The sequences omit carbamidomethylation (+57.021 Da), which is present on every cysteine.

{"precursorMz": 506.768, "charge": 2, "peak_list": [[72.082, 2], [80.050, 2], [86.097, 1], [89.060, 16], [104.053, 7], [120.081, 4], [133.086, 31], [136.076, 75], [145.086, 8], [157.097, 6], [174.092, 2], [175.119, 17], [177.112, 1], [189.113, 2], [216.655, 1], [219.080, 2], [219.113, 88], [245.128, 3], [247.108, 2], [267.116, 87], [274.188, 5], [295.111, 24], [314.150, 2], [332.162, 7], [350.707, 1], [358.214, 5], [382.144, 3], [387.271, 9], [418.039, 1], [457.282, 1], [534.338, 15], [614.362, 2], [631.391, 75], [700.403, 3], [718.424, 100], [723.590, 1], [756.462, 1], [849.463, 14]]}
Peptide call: YMSPFIVR (firm, 99%)
Calculated mass: 1011.5212 Da; Bond coverage: 7 of 7; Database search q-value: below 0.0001; Taxon: Nitrososphaera viennensis; Residues the ladder does not order: none
Labelled peaks:
| m/z | ion |
|---|---|
| 72.082 | Imm-V |
| 86.097 | Imm-L/I |
| 104.053 | Imm-M |
| 120.081 | Imm-F |
| 136.076 | Imm-Y |
| 175.119 | y1 |
| 219.080 | internal MS |
| 245.128 | internal PF |
| 267.116 | a2 |
| 274.188 | y2 |
| 295.111 | b2 |
| 314.150 | internal SPF-H2O |
| 332.162 | internal SPF |
| 350.707 | y6-H2O²⁺ |
| 358.214 | internal PFI |
| 382.144 | b3 |
| 387.271 | y3 |
| 457.282 | internal PFIV |
| 534.338 | y4 |
| 614.362 | y5-NH3 |
| 631.391 | y5 |
| 718.424 | y6 |
| 849.463 | y7 |

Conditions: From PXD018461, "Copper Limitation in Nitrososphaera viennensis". Taxon: Nitrososphaera viennensis EN76. Sample details: strain: EN76; material: cells; treatment: copper limitation (TETA chelator); time: 13 days; extract: TRIzol protein extract. Digestion: trypsin. The instrument was Q Exactive Plus. Processing: isotope clusters collapsed and converted to charge 1; other peaks left as measured.